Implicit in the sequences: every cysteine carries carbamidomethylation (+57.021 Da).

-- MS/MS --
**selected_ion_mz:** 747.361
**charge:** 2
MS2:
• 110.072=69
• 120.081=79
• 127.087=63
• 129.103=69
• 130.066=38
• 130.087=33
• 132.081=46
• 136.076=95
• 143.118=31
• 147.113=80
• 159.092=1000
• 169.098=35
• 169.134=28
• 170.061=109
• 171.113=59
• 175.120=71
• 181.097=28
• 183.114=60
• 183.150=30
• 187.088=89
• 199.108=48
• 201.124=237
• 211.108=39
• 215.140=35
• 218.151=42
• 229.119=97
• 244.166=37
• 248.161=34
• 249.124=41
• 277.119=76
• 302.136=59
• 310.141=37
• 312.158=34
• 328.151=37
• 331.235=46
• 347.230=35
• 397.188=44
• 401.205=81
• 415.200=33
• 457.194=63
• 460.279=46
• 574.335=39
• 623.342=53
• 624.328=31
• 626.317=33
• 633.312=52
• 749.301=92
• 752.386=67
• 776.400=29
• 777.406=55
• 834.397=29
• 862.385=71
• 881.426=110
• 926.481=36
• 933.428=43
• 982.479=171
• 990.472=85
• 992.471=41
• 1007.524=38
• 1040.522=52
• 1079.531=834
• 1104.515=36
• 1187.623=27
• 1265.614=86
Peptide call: EVWPTEEYELAK (firm, 99%)
Modifications: none; Formula: C69H100N14O23; Calculated monoisotopic mass: 1492.7086 Da; Matched intensity: 66%; Bond coverage: 10 of 11; Species: Streptomyces rimosus
Matched peaks: 147.113 is y1 | 218.151 is y2 | 331.235 is y3 | 460.279 is y4 | 623.342 is y5 | 752.386 is y6 | 881.426 is y7 | 982.479 is y8 | 1079.531 is y9 | 1265.614 is y10 | 633.312 is y10^2 | 229.119 is b2 | 415.200 is b3 | 129.103 is y1-H2O | 130.087 is y1-NH3 | 211.108 is b2-H2O | 397.188 is b3-H2O | 201.124 is a2 | 171.113 is internal PT-CO | 181.097 is internal PT-H2O | 199.108 is internal PT | 310.141 is internal PTE-H2O | 328.151 is internal PTE | 457.194 is internal PTEE | 749.301 is internal PTEEYE | 136.076 is immonium Y | 159.092 is immonium W

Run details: The biological material was derived from Streptomyces rimosus subsp. rimosus. Experimental condition: material: cells. Digestion of the proteins employed trypsin. Instrument: Q Exactive HF. The software merged each recognised isotope cluster into one peak at charge 1.